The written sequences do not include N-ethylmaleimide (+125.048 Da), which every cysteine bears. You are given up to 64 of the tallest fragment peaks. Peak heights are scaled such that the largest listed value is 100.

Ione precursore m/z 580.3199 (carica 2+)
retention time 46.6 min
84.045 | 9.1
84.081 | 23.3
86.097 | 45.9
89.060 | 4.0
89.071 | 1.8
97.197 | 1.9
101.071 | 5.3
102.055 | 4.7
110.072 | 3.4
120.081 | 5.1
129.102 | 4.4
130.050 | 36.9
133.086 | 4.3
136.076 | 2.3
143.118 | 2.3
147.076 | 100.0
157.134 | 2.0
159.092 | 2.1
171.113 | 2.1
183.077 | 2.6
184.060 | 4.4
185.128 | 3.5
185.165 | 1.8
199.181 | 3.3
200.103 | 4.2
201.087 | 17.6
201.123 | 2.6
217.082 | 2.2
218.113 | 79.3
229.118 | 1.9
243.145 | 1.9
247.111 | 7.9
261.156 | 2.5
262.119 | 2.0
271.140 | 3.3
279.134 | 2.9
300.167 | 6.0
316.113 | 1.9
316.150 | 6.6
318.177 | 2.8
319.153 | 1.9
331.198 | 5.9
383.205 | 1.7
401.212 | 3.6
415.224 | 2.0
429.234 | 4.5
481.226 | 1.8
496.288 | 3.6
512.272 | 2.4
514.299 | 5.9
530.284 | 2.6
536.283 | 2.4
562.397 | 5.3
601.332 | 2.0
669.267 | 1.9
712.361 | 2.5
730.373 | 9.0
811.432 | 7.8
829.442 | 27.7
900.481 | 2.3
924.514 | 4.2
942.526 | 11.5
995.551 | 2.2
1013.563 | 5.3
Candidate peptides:
- GK[+114.0429]TISEVIAQ (near certain)
Mods: a diglycine remnant of ubiquitin on K2
Formula: C49H86N14O18
Theoretical neutral mass: 1158.6245 Da
Error: +0.7 ppm
Cleavages seen: 8 of 9
Source protein: Large ribosomal subunit protein P2 (rplp-2.1, O01504)
Residues: 48-57
Observed mass: 1158.625 Da
Specificity: one end was not made by the enzyme
Residues the ladder does not order: G1-K2
Fragment ions:
immonium E-H2O	84.045
immonium L/I	86.097
immonium Q	101.071
immonium E	102.055
y1-NH3+	130.050
y1+	147.076
int IA-CO	157.134
int IA	185.128
y2-H2O+	200.103
y2-NH3+	201.087
int IS	201.123
int SE	217.082
y2+	218.113
int EV	229.118
b2+	300.167
int SEV	316.150
y3+	331.198
b3-H2O+	383.205
b3+	401.212
b7++	415.224
int ISEV	429.234
b4-H2O+	496.288
b4+	514.299
b5+	601.332
b6-H2O+	712.361
b6+	730.373
b7-H2O+	811.432
b7+	829.442
b8-H2O+	924.514
b8+	942.526
b9-H2O+	995.551
b9+	1013.563

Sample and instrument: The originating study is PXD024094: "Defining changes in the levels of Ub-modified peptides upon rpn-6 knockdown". Sample species: Caenorhabditis elegans. Study of how proteasome loss changes ubiquitinated peptides in young adult Caenorhabditis elegans. Day-5 adult worms were fed control vector RNAi or rpn-6 RNAi, and diGly-modified peptides were enriched and quantified label-free. Recorded for this sample: material: whole worms; genotype: wild type; time: day 5 of adulthood; extract: diGly (K-ε-GG) peptide enrichment; treatment: rpn-6 RNAi. Digest: trypsin. Mass spectrometer: Q Exactive HF. Fragmentation method: HCD.